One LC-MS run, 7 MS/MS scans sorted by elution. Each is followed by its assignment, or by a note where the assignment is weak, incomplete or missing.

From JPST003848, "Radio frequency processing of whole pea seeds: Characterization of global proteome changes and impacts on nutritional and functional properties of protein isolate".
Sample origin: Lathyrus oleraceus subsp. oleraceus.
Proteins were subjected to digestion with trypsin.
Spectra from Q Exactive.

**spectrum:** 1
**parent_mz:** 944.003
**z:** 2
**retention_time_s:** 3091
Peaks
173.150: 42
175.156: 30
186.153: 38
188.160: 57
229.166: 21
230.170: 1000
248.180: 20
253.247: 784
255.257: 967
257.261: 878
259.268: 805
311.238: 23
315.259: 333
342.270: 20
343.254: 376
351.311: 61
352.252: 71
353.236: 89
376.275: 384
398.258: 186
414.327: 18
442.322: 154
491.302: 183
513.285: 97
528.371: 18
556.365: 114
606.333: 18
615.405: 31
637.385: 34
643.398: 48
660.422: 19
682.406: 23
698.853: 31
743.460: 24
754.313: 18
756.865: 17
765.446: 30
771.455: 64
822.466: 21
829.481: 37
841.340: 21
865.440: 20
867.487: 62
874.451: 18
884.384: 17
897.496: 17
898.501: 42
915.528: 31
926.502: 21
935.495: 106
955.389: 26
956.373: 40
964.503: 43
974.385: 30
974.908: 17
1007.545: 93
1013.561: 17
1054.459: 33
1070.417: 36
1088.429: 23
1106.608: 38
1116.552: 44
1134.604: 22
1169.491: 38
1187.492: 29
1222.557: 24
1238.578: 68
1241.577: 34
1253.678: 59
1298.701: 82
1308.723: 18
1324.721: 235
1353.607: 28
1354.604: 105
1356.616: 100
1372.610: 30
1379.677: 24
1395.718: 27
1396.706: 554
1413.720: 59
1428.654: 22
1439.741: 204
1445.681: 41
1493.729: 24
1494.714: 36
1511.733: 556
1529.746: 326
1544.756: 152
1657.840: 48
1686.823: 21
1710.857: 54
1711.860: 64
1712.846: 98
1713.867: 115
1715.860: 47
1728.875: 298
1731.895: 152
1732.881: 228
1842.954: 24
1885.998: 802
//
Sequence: no reliable match

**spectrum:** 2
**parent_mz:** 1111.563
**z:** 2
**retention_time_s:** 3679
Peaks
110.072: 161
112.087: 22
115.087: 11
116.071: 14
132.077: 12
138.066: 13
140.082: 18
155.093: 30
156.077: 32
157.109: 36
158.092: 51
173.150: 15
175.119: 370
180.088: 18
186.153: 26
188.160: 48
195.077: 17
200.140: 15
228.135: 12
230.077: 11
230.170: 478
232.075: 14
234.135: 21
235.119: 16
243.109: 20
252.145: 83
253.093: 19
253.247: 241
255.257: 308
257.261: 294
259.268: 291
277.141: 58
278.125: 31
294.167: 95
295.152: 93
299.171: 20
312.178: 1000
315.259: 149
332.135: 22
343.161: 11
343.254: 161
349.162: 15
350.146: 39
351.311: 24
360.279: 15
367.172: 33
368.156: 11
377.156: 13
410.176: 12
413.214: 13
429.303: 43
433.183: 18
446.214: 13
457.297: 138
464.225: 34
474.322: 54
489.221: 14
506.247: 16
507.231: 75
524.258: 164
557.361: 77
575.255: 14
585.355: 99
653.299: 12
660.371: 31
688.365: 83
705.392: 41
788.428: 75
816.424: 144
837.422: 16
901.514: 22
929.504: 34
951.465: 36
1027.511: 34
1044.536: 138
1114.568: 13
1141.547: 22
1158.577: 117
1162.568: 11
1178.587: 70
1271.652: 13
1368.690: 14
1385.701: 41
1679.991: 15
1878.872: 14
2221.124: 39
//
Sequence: [+229.1629]-LNQCQLDNINALEPDHR (90%)
Labelled peaks: 312.178 -> y2; 230.170 -> tag ion; 175.119 -> y1; 524.258 -> y4; 110.072 -> imm. H; 343.254 -> b1; 315.259 -> a1; 816.424 -> b5; 1044.536 -> b7; 457.297 -> b2; 1158.577 -> b8; 585.355 -> b3; 294.167 -> y2-H2O; 295.152 -> y2-NH3; 688.365 -> b4; 557.361 -> a3; 507.231 -> y4-NH3; 788.428 -> a5; 1178.587 -> y10; 158.092 -> y1-NH3; 429.303 -> a2; 1385.701 -> b10; 350.146 -> int(PDH); 157.109 -> y1-H2O; 951.465 -> y8; 1027.511 -> b7-NH3; 929.504 -> b6; 660.371 -> a4; 1141.547 -> b8-NH3; 901.514 -> a6; 112.087 -> imm. R-NH3; 299.171 -> int(INA); 243.109 -> int(NQ); 253.093 -> int(DH); 506.247 -> y4-H2O; 837.422 -> y7; 200.140 -> int(NI-CO); 232.075 -> int(QC); 1368.690 -> b10-NH3; 1271.652 -> b9; 413.214 -> int(NINA); 410.176 -> y3-NH3; 228.135 -> int(NI); 653.299 -> y5; 343.161 -> int(LDN); 230.077 -> int(DN)

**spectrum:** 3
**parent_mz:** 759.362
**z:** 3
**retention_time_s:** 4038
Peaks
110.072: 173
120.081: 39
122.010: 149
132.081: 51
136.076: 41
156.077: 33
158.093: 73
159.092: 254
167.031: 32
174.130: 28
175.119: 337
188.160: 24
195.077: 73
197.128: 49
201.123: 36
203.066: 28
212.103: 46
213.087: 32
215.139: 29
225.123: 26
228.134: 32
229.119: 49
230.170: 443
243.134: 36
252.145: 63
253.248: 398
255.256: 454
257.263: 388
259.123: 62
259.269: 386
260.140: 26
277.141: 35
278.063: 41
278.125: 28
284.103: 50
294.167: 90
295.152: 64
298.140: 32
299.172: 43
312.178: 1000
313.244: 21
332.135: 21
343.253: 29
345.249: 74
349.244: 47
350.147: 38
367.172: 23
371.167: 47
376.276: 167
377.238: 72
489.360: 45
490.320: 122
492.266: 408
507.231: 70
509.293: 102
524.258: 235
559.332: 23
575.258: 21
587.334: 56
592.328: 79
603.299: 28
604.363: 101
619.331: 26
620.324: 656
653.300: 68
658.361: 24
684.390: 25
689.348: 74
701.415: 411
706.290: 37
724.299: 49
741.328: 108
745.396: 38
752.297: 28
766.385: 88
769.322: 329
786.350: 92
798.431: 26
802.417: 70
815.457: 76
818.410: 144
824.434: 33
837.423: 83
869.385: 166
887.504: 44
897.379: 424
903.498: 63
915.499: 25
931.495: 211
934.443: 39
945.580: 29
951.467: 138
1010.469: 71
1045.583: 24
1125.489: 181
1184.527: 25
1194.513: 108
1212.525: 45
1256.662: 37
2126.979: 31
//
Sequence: [+229.1629]-FN[+0.9840]QC[+45.9877]QLDSINALEPDHR (90%)
Labelled peaks: 312.178 -> y2; 620.324 -> b3; 230.170 -> tag ion; 897.379 -> b5; 492.266 -> b2; 175.119 -> y1; 769.322 -> b4; 524.258 -> y4; 1125.489 -> b7; 110.072 -> imm. H; 869.385 -> a5; 951.467 -> y8; 741.328 -> a4; 1194.513 -> b8-H2O; 294.167 -> y2-H2O; 766.385 -> y6; 837.423 -> y7; 592.328 -> a3; 158.093 -> y1-NH3; 377.238 -> b1; 1010.469 -> b6; 507.231 -> y4-NH3; 653.300 -> y5; 295.152 -> y2-NH3; 229.119 -> int(LD); 349.244 -> a1; 1212.525 -> b8; 299.172 -> int(INA); 278.063 -> int(QC[+45.9877]); 120.081 -> imm. F; 934.443 -> y8-NH3; 350.147 -> int(PDH); 243.134 -> int(LE); 201.123 -> int(SI); 213.087 -> int(PD); 228.134 -> int(IN); 215.139 -> int(LE-CO); 203.066 -> int(DS); 603.299 -> b3-NH3; 752.297 -> b4-NH3; 225.123 -> int(LE-H2O); 1184.527 -> a8

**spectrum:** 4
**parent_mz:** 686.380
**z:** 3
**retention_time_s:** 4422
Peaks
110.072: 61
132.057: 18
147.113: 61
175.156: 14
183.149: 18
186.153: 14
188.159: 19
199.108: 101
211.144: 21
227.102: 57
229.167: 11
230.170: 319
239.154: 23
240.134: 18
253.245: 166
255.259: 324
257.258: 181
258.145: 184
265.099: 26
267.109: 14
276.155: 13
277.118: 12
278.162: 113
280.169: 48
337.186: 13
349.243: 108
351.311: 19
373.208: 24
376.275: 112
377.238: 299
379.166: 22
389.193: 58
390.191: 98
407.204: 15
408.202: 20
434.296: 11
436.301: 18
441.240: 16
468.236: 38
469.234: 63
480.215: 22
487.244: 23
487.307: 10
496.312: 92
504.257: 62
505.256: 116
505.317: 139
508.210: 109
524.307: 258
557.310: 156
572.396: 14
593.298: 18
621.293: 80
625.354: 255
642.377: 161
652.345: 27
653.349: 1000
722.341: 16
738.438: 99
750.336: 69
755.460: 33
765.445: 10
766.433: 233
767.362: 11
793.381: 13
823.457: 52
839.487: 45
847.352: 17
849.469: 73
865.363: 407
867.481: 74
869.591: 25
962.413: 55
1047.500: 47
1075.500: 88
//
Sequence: [+229.1629]-C[+45.9877]ELEDPLIIIHEK[+229.1629] isolated at M+1 (90%)
Labelled peaks: 865.363 -> b5; 230.170 -> tag ion; 625.354 -> y3-NH3; 642.377 -> y3; 505.317 -> y2; 376.275 -> y1; 508.210 -> b2; 738.438 -> y4-NH3; 1075.500 -> b7; 621.293 -> b3; 750.336 -> b4; 110.072 -> imm. H; 962.413 -> b6; 1047.500 -> a7; 839.487 -> y12(2+); 755.460 -> y4; 379.166 -> b1; 480.215 -> a2; 593.298 -> a3; 847.352 -> b5-H2O; 722.341 -> a4; 487.307 -> y2-H2O

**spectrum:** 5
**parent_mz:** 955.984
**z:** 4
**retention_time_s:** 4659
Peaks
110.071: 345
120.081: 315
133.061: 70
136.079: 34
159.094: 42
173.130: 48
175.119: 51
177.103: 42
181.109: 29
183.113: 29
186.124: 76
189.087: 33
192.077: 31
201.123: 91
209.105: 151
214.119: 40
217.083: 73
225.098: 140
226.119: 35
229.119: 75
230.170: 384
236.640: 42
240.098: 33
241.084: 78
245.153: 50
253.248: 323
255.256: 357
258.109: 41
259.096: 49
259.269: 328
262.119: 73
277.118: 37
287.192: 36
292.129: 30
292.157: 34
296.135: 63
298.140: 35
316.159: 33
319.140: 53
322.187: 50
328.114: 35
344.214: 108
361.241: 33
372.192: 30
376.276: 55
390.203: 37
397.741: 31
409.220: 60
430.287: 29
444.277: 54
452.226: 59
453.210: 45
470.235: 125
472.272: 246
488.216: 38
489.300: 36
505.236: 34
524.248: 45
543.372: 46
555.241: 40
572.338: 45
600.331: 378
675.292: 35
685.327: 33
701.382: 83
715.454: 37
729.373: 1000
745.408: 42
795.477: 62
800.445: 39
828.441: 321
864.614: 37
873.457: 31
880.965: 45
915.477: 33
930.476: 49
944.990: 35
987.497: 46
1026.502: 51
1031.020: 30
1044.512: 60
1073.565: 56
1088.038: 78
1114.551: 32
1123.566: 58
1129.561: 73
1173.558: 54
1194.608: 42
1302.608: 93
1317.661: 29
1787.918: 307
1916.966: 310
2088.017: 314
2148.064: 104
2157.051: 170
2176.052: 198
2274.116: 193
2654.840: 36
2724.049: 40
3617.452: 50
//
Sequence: (+229.16)-GGQQEVESEEQK(+229.16)EGNSVLSGFNVEFLAHSLN (98%)
Molecular formula: C159[13C]8H260N42[15N]2O58
Monoisotopic mass: 3819.8957 Da
Explained intensity: 69%
Specificity: one end was not made by the enzyme
Labelled peaks: 729.373 -> b5; 230.170 -> tag ion; 600.331 -> b4; 110.071 -> imm. H; 828.441 -> b6; 120.081 -> imm. F; 2088.017 -> b15; 1916.966 -> b13; 1787.918 -> b12; 472.272 -> b3; 2274.116 -> b17; 2157.051 -> b16-H2O; 209.105 -> int(AH); 225.098 -> int(HS); 470.235 -> y4; 344.214 -> b2; 1302.608 -> b10; 201.123 -> int(LS); 701.382 -> a5; 1088.038 -> b16(2+); 186.124 -> int(NV-CO); 229.119 -> y2-NH3; 217.083 -> int(ES); 262.119 -> int(FN); 133.061 -> y1; 296.135 -> int(AHS); 409.220 -> int(LAHS); 1044.512 -> b8; 452.226 -> y4-H2O; 444.277 -> a3; 1173.558 -> b9; 319.140 -> int(GFN); 1026.502 -> b8-H2O; 322.187 -> int(LAH); 930.476 -> y8; 173.130 -> int(LS-CO); 987.497 -> b14(2+); 572.338 -> a4; 453.210 -> y4-NH3; 524.248 -> y5-NH3; 258.109 -> int(QE); 214.119 -> int(NV); 800.445 -> a6; 277.118 -> int(EF); 390.203 -> int(EFL); 287.192 -> b1; 189.087 -> int(ES-CO); 240.098 -> int(QE-H2O); 372.192 -> int(EFL-H2O); 292.129 -> int(SGF); 181.109 -> int(AH-CO); 183.113 -> int(LS-H2O)

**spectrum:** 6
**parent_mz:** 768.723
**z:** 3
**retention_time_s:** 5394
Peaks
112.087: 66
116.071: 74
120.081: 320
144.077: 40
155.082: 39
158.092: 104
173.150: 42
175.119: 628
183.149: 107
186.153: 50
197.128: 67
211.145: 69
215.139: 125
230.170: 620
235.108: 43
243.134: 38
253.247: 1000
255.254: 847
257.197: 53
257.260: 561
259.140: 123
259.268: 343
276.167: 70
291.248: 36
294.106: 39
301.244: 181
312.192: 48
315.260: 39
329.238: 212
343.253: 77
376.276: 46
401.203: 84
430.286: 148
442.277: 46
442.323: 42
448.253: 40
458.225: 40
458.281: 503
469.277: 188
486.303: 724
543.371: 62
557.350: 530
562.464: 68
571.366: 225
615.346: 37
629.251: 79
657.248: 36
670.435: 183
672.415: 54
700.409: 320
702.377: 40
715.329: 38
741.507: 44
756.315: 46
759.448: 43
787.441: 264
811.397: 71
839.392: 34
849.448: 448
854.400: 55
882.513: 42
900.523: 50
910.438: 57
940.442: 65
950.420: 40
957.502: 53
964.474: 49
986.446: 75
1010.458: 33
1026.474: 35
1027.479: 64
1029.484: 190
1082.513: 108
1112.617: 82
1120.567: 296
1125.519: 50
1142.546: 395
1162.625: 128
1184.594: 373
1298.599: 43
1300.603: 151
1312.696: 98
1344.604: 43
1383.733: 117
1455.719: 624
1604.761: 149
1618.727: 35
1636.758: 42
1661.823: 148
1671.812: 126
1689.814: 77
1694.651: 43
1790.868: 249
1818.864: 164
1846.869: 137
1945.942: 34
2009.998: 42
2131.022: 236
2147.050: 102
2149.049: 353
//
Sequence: (+229.16)-VEIESLFDGVDFSEPLTR with a sodium ion in place of a proton (+21.982 Da) (unlocalised) (90%)
Labelled peaks: 486.303 -> y4; 175.119 -> y1; 1455.719 -> b11; 230.170 -> tag ion; 458.281 -> b2; 849.448 -> y7; 1184.594 -> b8; 700.409 -> b4; 120.081 -> imm. F; 1120.567 -> y10; 787.441 -> b5; 1790.868 -> a14; 571.366 -> b3; 329.238 -> b1; 469.277 -> y4-NH3; 301.244 -> a1; 1818.864 -> b14; 1604.761 -> y14; 1661.823 -> a13; 430.286 -> a2; 1846.869 -> y16; 1671.812 -> b13-H2O; 215.139 -> int(LT); 259.140 -> y2-NH3; 183.149 -> int(PL-CO); 158.092 -> y1-NH3; 1689.814 -> b13; 276.167 -> y2; 211.145 -> int(PL); 197.128 -> int(LT-H2O); 112.087 -> imm. R-NH3; 543.371 -> a3; 672.415 -> a4; 900.523 -> b6; 964.474 -> y8; 312.192 -> int(PLT); 235.108 -> int(FS); 759.448 -> a5; 882.513 -> b6-H2O; 702.377 -> y6; 294.106 -> int(D(+21.98)GV); 243.134 -> int(EI); 615.346 -> y5

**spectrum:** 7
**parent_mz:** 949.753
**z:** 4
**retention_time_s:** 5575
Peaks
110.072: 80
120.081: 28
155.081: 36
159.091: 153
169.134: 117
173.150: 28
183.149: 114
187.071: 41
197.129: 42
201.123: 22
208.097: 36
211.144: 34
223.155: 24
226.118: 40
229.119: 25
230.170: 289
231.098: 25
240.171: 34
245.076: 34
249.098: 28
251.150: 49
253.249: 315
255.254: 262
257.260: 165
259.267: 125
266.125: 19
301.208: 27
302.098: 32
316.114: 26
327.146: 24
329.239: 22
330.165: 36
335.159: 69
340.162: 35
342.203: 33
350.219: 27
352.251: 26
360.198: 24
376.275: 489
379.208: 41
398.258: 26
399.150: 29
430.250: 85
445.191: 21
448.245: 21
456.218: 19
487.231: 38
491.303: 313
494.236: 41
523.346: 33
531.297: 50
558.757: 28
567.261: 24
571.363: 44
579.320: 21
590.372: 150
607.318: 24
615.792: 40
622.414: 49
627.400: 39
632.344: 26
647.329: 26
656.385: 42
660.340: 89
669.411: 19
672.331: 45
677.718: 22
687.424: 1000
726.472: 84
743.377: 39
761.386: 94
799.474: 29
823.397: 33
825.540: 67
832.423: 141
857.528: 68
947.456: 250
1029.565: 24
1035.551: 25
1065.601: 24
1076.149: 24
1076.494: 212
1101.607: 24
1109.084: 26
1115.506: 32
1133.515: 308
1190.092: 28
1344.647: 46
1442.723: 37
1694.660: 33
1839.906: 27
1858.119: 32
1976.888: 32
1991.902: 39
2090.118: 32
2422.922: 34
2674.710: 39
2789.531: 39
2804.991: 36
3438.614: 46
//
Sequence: (+229.16)-AETETADEGPIVTEVDIQHIVSSWTGIPVDK(+229.16) isolated at M+1 (95%); (+229.16)-AETETADEGPIVTEVDIQ(+0.98)HIVSSWTGIPVDK(+229.16) (5%)
Molecular formula: C162[13C]8H270N38[15N]2O57
Monoisotopic mass: 3793.9668 Da
Explained intensity: 64%
Labelled peaks (top candidate): 687.424 -> y4; 376.275 -> y1; 491.303 -> y2; 1133.515 -> b9; 230.170 -> tag ion; 947.456 -> b7; 1076.494 -> b8; 159.091 -> imm. W; 590.372 -> y3; 832.423 -> b6; 169.134 -> int(PV-CO); 183.149 -> int(PI-CO); 761.386 -> b5; 660.340 -> b4; 430.250 -> b2; 110.072 -> imm. H; 857.528 -> y6; 531.297 -> b3; 251.150 -> int(HI); 197.129 -> int(PV); 379.208 -> int(IQH); 494.236 -> int(DIQH); 187.071 -> int(AD); 743.377 -> b5-H2O; 1442.723 -> b12; 330.165 -> int(VTE); 155.081 -> int(GP); 211.144 -> int(PI); 245.076 -> int(DE); 302.098 -> int(DEG); 1115.506 -> b9-H2O; 399.150 -> int(DEGP); 350.219 -> int(HIV); 301.208 -> b1; 632.344 -> a4; 316.114 -> int(ADE); 229.119 -> int(EV); 231.098 -> int(ET); 223.155 -> int(HI-CO); 201.123 -> int(VT); 445.191 -> int(TEVD); 669.411 -> y4-H2O; 266.125 -> int(QH)